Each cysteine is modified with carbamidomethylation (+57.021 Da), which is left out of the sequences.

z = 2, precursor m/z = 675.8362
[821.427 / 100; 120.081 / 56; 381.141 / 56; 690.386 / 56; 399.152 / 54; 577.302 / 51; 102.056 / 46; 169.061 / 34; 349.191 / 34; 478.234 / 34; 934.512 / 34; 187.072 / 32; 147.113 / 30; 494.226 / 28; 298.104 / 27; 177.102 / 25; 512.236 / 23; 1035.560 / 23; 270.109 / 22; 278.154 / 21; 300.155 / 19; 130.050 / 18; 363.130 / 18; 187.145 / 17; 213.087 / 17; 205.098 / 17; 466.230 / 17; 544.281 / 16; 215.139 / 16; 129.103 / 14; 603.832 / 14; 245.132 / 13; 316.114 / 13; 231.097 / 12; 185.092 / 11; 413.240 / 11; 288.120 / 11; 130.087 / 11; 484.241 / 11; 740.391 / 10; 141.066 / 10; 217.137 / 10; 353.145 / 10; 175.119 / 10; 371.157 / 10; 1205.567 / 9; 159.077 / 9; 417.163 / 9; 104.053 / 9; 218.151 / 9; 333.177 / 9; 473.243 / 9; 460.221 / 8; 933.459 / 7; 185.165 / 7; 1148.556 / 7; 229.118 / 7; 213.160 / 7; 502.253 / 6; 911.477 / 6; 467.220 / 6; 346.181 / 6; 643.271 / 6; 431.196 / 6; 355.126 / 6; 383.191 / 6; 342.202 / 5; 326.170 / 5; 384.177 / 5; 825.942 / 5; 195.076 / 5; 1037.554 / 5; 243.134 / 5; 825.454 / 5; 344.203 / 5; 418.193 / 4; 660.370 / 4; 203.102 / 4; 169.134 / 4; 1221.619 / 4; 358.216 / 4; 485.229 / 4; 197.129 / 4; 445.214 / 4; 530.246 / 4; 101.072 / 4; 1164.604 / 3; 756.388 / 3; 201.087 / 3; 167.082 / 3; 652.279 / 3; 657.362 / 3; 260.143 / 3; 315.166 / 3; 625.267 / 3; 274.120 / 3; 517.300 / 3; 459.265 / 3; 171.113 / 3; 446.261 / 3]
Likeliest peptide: EGETLMIVEAMK
Match confidence: 99%
Modified residues: none
Molecular formula: C57H99N13O20S2
Monoisotopic mass: 1349.6571 Da
Mass error: +0.6 ppm
Share of listed intensity explained: 64%
From protein: Biotin carboxyl carrier protein of acetyl-CoA carboxylase (Pden_1272, A1B1I3)
Location: 128-139
Observed mass: 1349.658 Da
Peak identities: 102.056 = a1 | 104.053 = immonium M | 129.103 = y1-18 | 130.087 = y1-17 | 147.113 = y1 | 159.077 = a2 | 169.061 = b2-18 | 185.165 = internal-IV-28 | 187.072 = b2 | 187.145 = internal-TL-28 | 197.129 = internal-TL-18 | 201.087 = internal-EA | 203.102 = internal-ET-28 | 213.087 = internal-ET-18 | 213.160 = internal-IV | 215.139 = internal-TL | 217.137 = internal-LM-28 | 229.118 = internal-VE | 231.097 = internal-ET | 245.132 = internal-LM | 260.143 = y2-18 | 278.154 = y2 | 288.120 = a3 | 298.104 = b3-18 | 300.155 = internal-VEA | 316.114 = b3 | 342.202 = internal-IVE | 344.203 = internal-MIV | 346.181 = internal-TLM | 349.191 = y3 | 358.216 = internal-LMI | 399.152 = b4-18 | 413.240 = internal-IVEA | 417.163 = b4 | 431.196 = internal-VEAM | 459.265 = internal-TLMI | 460.221 = y4-18 | 473.243 = internal-MIVE | 478.234 = y4 | 502.253 = a5 | 512.236 = b5-18 | 530.246 = b5 | 577.302 = y5 | 643.271 = b6-18 | 690.386 = y6 | 821.427 = y7 | 934.512 = y8 | 1035.560 = y9 | 1164.604 = y10 | 1221.619 = y11

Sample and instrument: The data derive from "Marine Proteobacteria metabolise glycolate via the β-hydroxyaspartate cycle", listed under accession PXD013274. Species of origin: Paracoccus denitrificans PD1222. Sample conditions: strain: PD1222; material: cells; time: mid-exponential phase; extract: SDS lysate, tryptic peptides (SP3). Digestion protease: trypsin. The experiment used Q Exactive as its mass spectrometer.